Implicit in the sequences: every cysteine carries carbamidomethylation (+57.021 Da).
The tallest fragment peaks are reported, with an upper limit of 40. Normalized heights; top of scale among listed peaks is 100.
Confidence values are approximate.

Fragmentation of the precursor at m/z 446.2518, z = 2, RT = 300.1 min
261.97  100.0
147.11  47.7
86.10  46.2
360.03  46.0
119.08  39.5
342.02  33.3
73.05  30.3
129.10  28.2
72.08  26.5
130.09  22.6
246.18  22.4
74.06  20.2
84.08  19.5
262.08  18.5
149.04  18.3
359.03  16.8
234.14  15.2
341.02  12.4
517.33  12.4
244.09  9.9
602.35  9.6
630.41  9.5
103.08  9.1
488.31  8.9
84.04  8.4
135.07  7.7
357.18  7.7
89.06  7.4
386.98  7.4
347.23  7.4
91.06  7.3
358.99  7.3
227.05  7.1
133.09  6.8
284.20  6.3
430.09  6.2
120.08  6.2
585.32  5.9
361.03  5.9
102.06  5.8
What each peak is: a1 = 74.06, Imm-K-NH3 = 84.08, Imm-L/I = 86.10, y1-H2O = 129.10, y1-NH3 = 130.09, y1 = 147.11, y2 = 234.14, b2 = 262.08, internal-IGI = 284.20, y3 = 347.23, y5 = 517.33, y6 = 630.41
Shortlist:
  TCIGIISK - near certain
Molecular formula: C38H70N10O12S
Source protein: Expressed protein (TRIADDRAFT_63551, B3RIK7)
Position in protein: 71-78
Order taken from the database: T1-C2, G4-I5

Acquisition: This one is from Trichoplax sp. H2. Experimental condition: material: whole animals. Proteins were subjected to digestion with trypsin. How were the spectra acquired? On Q Exactive, using HCD.